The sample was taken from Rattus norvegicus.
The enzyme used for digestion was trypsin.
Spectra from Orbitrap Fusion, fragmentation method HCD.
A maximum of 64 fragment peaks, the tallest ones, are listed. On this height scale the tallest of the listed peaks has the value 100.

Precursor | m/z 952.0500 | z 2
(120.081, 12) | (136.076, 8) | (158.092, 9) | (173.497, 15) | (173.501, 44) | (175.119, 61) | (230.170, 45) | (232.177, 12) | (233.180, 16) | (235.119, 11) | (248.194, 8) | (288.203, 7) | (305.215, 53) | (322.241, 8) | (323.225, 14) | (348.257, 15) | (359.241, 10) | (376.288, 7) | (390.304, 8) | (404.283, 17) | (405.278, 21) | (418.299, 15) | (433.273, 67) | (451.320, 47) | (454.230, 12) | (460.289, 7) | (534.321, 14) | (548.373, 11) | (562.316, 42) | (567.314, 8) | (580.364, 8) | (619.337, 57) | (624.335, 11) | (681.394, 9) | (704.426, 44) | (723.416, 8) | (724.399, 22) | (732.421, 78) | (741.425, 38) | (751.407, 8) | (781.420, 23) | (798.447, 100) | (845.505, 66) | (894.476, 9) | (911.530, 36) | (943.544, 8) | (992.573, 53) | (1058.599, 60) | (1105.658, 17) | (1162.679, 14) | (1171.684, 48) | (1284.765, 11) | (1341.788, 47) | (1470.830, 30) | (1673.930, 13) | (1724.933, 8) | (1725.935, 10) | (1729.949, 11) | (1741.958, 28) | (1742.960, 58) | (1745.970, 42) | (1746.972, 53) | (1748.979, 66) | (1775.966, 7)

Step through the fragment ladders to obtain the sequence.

Since the precursor at m/z 952.0500 has charge 2+, its neutral mass is 1902.085 Da.

Here is the y series, read from the C-terminus and starting from water plus a proton (19.018):
y1 175.119: +156.101 = R
y2 288.203: +113.084 = L/I
y3 359.241: +71.038 = A
y4 460.289: +101.048 = T
y ion 741.425: +281.136 = an unread stretch
y ion 798.447: +57.022 = G
y ion 911.530: +113.083 = L/I
y ion 1058.599: +147.069 = F
y ion 1171.684: +113.085 = L/I
y ion 1284.765: +113.081 = L/I
y ion 1341.788: +57.023 = G
y ion 1470.830: +129.042 = E
MH+ minus the last y ion: 432.26 = Q with the terminal +304.21

Reading the b ions from the N-terminus, with a proton (1.007) as the start:
b1 433.273: +432.266 = Q with the terminal +304.21
b2 562.316: +129.043 = E
b3 619.337: +57.021 = G
b4 732.421: +113.084 = L/I
b5 845.505: +113.084 = L/I
b6 992.573: +147.068 = F
b7 1105.658: +113.085 = L/I
b8 1162.679: +57.021 = G

Sequence with mass gaps: (tmtpro)-QEGLLFLG[gap 281.136]TALR. Any L could be I.

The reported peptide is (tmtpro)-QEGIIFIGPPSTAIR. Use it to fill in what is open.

281.136: PPS, 281.138 by calculation
Peptide mass: 1902.090 Da (calculated).

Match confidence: firm, 99%
Ion assignments: immonium F 120.081 | y1-NH3 158.092 | y1 175.119 | y2 288.203 | whole tag 305.215 | y3 359.241 | a1 405.278 | b1 433.273 | int PPSTA 454.230 | y4 460.289 | a2 534.321 | b2 562.316 | int PPSTAI 567.314 | b3 619.337 | a4 704.426 | y7-H2O 723.416 | y7-NH3 724.399 | b4 732.421 | y7 741.425 | y8-NH3 781.420 | y8 798.447 | b5 845.505 | y9 911.530 | prec-NH3^2 943.544 | b6 992.573 | y10 1058.599 | b7 1105.658 | b8 1162.679 | y11 1171.684 | y12 1284.765 | y13 1341.788 | y14 1470.830